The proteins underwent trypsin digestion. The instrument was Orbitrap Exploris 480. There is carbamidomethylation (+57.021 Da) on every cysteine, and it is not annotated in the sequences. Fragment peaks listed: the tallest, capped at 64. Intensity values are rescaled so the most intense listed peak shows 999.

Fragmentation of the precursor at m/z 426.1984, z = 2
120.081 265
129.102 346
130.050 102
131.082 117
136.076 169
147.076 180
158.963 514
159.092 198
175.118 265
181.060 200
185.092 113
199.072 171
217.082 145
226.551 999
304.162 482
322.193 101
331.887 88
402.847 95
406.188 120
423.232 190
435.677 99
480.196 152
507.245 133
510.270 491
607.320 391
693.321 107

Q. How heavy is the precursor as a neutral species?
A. Mass (neutral) 850.382 Da, computed as (m/z − 1.00728) × 2.

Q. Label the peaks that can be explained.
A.
175.12,y1 +R
322.19,y2 +F
423.23,y3 +T
510.27,y4 +S
607.32,y5 +P
304.16,y5++
217.08,a2
120.08,imm F

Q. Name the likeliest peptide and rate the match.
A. EDPSTFR (0.99)

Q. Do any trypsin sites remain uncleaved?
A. Zero missed sites.

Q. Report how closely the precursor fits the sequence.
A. The mass error is +0.2 ppm, as the calculated m/z is 426.1983.